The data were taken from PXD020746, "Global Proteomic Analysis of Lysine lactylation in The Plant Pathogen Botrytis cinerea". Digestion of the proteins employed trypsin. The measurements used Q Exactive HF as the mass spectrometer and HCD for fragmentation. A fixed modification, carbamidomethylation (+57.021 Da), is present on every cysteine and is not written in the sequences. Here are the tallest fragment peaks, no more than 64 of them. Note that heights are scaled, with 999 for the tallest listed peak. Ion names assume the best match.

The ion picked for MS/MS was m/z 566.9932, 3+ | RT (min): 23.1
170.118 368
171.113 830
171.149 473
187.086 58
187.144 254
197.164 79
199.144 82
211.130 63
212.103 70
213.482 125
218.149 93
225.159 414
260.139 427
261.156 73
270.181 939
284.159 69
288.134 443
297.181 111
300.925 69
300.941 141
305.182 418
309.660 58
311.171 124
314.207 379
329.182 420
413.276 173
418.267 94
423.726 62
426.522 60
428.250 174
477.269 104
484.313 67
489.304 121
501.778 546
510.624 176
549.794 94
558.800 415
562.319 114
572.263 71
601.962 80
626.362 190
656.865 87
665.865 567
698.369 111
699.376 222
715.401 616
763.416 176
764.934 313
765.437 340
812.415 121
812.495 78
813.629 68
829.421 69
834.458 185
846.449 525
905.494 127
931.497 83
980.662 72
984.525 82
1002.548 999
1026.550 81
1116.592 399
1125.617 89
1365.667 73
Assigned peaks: 218.149 y2 +AK; 305.182 y3 +S; 418.267 y4 +I; 489.304 y5 +A; 626.362 y6 +H; 763.416 y7 +H; 834.458 y8 +A; 905.494 y9 +A; 1002.548 y10 +P; 501.778 y10++; 1116.592 y11 +N; 558.800 y11++; 665.865 y12++ +K[hydroxyisobutyryl]; 715.401 y13++ +V; 477.269 y13+++; 764.934 y14++ +V; 171.113 b2 +GL; 270.181 b3 +V; 549.794 y11-H2O++; 656.865 y12-H2O++; 171.149 internal-VV-CO; 199.144 internal-VV; 212.103 internal-NP; 314.207 internal-VK[hydroxyisobutyryl]; 329.182 internal-K[hydroxyisobutyryl]N; 413.276 internal-VVK[hydroxyisobutyryl]; 428.250 internal-VK[hydroxyisobutyryl]N; 765.437 y14++ M+1
Candidates:
#1 GLVVK[hydroxyisobutyryl]NPAAHHAISAK, highly likely, 90%
PTMs: hydroxyisobutyrylation on K5; Molecular formula: C76H127N23O21; Calculated monoisotopic mass: 1697.9577 Da; Mass error: +0.0 ppm; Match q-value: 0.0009; Measured neutral mass: 1697.958 Da